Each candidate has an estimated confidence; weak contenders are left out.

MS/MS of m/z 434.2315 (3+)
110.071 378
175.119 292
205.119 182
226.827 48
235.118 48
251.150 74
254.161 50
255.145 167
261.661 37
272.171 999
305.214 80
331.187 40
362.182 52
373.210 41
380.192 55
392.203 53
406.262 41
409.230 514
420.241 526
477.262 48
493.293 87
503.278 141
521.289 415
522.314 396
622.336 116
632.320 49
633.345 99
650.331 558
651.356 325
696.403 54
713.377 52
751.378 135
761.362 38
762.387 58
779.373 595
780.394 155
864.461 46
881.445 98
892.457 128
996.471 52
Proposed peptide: (+304.21)-DTEELHPR (secure)
Formula: C49[13C]7H90N14[15N]2O19; Cleavages seen: 7 of 7; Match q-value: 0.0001; Residues whose order the peaks leave open: none
Fragment assignments: 110.071 is immonium H; 175.119 is y1+; 205.119 is y3++; 235.118 is internal HP; 251.150 is internal LH; 254.161 is y2-H2O+; 255.145 is y2-NH3+; 261.661 is y4++; 272.171 is y2+; 305.214 is cleaved tag; 362.182 is internal ELH-H2O; 380.192 is internal ELH; 392.203 is y3-NH3+; 409.230 is y3+; 420.241 is b1+; 493.293 is a2+; 503.278 is b2-H2O+; 521.289 is b2+; 522.314 is y4+; 622.336 is a3+; 632.320 is b3-H2O+; 633.345 is y5-H2O+; 650.331 is b3+; 651.356 is y5+; 751.378 is a4+; 761.362 is b4-H2O+; 762.387 is y6-H2O+; 779.373 is b4+; 780.394 is y6+; 864.461 is a5+; 881.445 is y7+; 892.457 is b5+

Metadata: Protein digestion was performed with trypsin. The peptides were measured on Orbitrap Fusion Lumos.